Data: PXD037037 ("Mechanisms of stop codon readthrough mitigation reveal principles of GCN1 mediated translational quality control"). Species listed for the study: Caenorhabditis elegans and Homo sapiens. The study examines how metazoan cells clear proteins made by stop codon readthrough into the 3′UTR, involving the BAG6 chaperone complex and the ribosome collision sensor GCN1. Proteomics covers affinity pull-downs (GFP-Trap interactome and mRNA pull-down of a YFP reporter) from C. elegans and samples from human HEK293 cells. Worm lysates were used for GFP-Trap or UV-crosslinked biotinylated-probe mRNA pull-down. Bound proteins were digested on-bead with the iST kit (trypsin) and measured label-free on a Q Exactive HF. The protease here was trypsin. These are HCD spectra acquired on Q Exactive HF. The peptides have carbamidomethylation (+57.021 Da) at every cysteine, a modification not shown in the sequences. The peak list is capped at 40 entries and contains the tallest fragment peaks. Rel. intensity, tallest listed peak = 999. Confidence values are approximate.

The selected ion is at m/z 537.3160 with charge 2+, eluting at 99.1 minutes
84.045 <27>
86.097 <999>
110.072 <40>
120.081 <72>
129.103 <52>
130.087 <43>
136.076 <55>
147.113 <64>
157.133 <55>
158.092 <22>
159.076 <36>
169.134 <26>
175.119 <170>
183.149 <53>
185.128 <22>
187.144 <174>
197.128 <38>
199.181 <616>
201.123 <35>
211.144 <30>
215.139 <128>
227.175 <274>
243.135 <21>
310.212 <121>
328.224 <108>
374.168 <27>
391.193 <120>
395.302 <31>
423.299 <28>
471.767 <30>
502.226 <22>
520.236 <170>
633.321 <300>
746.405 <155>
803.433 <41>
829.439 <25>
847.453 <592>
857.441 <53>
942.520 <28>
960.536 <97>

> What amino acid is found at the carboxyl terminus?
R = arginine.

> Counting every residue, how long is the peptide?
The peptide has 9 residues.

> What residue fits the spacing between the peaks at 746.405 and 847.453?
The residue mass of threonine (T) is 101.048, which matches the gap of 101.048.

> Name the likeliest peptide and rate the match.
ILTLTEVER [very high, 99%]

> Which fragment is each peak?
- 86.097: L/I immonium
- 199.181: a2
- 847.453: y7
- 633.321: y5
- 227.175: b2
- 187.144: LT-CO internal
- 175.119: y1
- 746.405: y6
- 215.139: LT internal
- 310.212: b3-H2O
- 328.224: b3
- 960.536: y8
- 197.128: LT-H2O internal
- 471.767: y8-H2O++
- 423.299: b4-H2O
- 942.520: y8-H2O
- 84.045: E-H2O immonium
- 829.439: y7-H2O
- 158.092: y1-NH3

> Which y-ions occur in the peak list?
y1, y5, y6, y7 and y8.

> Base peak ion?
m/z 86.097 is labelled L/I immonium, which refers to the immonium ion of leucine or isoleucine.

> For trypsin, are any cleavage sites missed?
No missed cleavages.